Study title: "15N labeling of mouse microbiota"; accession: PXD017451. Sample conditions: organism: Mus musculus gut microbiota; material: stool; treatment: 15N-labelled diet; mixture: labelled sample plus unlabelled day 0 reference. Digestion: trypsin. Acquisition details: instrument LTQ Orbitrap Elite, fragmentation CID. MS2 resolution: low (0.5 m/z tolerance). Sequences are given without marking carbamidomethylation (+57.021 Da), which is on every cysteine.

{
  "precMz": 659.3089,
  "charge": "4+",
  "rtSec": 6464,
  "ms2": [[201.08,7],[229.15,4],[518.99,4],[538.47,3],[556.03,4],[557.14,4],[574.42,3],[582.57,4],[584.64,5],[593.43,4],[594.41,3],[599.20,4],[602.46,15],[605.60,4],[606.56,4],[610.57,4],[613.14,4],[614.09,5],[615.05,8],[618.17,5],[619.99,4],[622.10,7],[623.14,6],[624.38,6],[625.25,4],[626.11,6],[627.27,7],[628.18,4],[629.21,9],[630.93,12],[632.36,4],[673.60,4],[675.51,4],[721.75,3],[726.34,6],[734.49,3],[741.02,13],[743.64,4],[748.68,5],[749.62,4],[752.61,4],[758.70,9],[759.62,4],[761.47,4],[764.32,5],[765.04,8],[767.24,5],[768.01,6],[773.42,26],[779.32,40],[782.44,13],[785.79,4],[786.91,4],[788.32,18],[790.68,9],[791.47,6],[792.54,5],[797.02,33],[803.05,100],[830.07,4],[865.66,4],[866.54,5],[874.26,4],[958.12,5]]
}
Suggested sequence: DLANGTFTEQEIQEFVDHFIMK + a sodium ion in place of a proton (+21.982 Da) (site open)
Confidence: 40%
Fragment matches: 675.51 (y5); 741.02 (y18^3); 803.05 (y20^3); 229.15 (b2); 615.05 (b11^2); 797.02 (y20-H2O^3); 201.08 (a2); 773.42 (y6-NH3 or y19-H2O^3); 779.32 (y12^2 or y19^3); 790.68 (y6 or b14-H2O^2)